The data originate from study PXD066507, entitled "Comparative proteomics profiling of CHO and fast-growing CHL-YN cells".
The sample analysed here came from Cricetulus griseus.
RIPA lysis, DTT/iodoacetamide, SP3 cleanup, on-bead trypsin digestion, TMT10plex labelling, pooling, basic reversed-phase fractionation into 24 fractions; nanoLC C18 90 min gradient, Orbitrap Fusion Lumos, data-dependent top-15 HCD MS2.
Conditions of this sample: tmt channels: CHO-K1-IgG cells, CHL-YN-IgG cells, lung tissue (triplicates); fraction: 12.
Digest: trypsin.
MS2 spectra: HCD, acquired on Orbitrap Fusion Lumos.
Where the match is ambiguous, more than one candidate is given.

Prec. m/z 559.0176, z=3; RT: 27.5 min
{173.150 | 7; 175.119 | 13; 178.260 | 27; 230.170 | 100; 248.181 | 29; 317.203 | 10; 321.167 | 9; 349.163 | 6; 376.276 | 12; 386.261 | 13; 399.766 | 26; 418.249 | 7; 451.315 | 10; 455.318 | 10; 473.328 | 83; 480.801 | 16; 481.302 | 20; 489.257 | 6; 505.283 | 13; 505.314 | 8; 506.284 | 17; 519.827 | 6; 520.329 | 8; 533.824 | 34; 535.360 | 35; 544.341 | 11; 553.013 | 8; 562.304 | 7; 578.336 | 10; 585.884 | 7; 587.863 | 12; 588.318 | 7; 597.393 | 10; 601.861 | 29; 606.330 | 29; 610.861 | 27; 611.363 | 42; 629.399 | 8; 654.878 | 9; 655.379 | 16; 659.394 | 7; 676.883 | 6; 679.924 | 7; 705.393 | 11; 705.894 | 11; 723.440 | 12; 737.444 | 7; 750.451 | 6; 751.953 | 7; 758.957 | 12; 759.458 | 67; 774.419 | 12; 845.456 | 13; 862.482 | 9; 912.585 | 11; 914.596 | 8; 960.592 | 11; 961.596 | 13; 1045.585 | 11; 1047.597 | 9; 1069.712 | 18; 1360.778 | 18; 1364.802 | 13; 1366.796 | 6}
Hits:
  (+229.16)-STSTPAAK(+229.16)PK(+229.16) (confidence 0.99)
Mods: a TMT 6/10/11-plex tag on the N-terminus, a TMT 6/10/11-plex tag on K8 and a TMT 6/10/11-plex tag on K10 | Mass error: +1.5 ppm | Bond coverage: 8 of 9 | Protein: Histone H1.0 (LOC100752547, G3I501) | Residues: 5-14 | Peptide ends: one end was not made by the enzyme | Order taken from the database: P5-A6
Explained peaks:
{173.150 | 7 <unknown>; 175.119 | 13 <unknown>; 178.260 | 27 <unknown>; 230.170 | 100 <whole tag>; 248.181 | 29 <unknown>; 317.203 | 10 <b1>; 321.167 | 9 <unknown>; 349.163 | 6 <unknown>; 376.276 | 12 <y1>; 386.261 | 13 <unknown>; 399.766 | 26 <unknown>; 418.249 | 7 <b2>; 451.315 | 10 <y4^2+>; 455.318 | 10 <y2-H2O>; 473.328 | 83 <y2>; 480.801 | 16 <unknown>; 481.302 | 20 <unknown>; 489.257 | 6 <unknown>; 505.283 | 13 <b3>; 505.314 | 8 <unknown>; 506.284 | 17 <unknown>; 519.827 | 6 <unknown>; 520.329 | 8 <unknown>; 533.824 | 34 <unknown>; 535.360 | 35 <y6^2+>; 544.341 | 11 <unknown>; 553.013 | 8 <prec-H2O^3+>; 562.304 | 7 <unknown>; 578.336 | 10 <a4>; 585.884 | 7 <y7^2+>; 587.863 | 12 <unknown>; 588.318 | 7 <b4-H2O>; 597.393 | 10 <int PAAK(+229.16)>; 601.861 | 29 <b8^2+>; 606.330 | 29 <b4>; 610.861 | 27 <unknown>; 611.363 | 42 <unknown>; 629.399 | 8 <y8^2+>; 654.878 | 9 <unknown>; 655.379 | 16 <unknown>; 659.394 | 7 <unknown>; 676.883 | 6 <unknown>; 679.924 | 7 <y9^2+>; 705.393 | 11 <unknown>; 705.894 | 11 <unknown>; 723.440 | 12 <unknown>; 737.444 | 7 <unknown>; 750.451 | 6 <unknown>; 751.953 | 7 <unknown>; 758.957 | 12 <unknown>; 759.458 | 67 <unknown>; 774.419 | 12 <b6>; 845.456 | 13 <b7>; 862.482 | 9 <unknown>; 912.585 | 11 <unknown>; 914.596 | 8 <unknown>; 960.592 | 11 <unknown>; 961.596 | 13 <unknown>; 1045.585 | 11 <unknown>; 1047.597 | 9 <unknown>; 1069.712 | 18 <y6>; 1360.778 | 18 <unknown>; 1364.802 | 13 <unknown>; 1366.796 | 6 <unknown>}